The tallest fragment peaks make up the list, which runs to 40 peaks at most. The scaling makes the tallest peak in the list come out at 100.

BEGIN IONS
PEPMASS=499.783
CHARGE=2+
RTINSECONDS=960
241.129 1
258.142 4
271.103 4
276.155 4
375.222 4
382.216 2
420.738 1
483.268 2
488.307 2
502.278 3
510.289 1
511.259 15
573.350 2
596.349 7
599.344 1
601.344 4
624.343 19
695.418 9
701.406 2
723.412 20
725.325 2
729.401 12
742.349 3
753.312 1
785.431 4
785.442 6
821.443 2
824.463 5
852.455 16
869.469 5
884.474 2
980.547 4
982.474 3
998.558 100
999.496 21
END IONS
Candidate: GRPAEIVEK (confidence 99%)
Mods: none | Cleavages seen: 6 of 8 | Protein: Aspartyl/glutamyl-tRNA(Asn/Gln) amidotransferase subunit B (gatB, Q9A5L1)
Identified fragments: y2-18 at 258.142 | y2 at 276.155 | y3 at 375.222 | b4 at 382.216 | a5 at 483.268 | y4 at 488.307 | internal-PAEIV at 510.289 | b5 at 511.259 | a6 at 596.349 | y5-18 at 599.344 | b6 at 624.343 | a7 at 695.418 | b7 at 723.412 | y7 at 785.442 | a8 at 824.463 | b8 at 852.455 | precursor at 998.558

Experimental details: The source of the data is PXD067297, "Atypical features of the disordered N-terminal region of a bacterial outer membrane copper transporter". The biological material was derived from Caulobacter vibrioides NA1000. Sample conditions: strain: NA1000; medium: PYE. The proteins underwent trypsin digestion. The instrument was timsTOF Pro.